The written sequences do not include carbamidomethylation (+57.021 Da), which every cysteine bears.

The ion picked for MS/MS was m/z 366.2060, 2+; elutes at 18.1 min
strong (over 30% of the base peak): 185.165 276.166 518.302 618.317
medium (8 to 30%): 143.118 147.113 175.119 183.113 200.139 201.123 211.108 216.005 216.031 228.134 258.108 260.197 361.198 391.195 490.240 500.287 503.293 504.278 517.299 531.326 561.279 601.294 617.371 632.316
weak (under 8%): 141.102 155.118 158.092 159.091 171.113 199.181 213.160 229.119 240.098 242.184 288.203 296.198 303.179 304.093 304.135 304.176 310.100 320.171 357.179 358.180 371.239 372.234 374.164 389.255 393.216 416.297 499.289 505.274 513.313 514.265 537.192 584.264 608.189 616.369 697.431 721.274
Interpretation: LGGLDTR (0.85); else something unlisted (0.15)
Chemical formula: C30H54N10O11
Precursor error: +0.1 ppm
Cleavages seen: 6 of 6
Neutral mass: 730.397 Da
Fragment annotation:
* 276.17 = y2
* 618.32 = y6
* 504.28 = y4
* 228.13 = b3
* 175.12 = y1
* 601.29 = y6-NH3
* 391.20 = y3
* 143.12 = a2
* 200.14 = a3
* 158.09 = y1-NH3
* 171.11 = b2
* 374.16 = y3-NH3

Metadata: Origin (species): Bos taurus. The proteins were cleaved with trypsin. MS/MS on Q Exactive HF, fragmentation by HCD.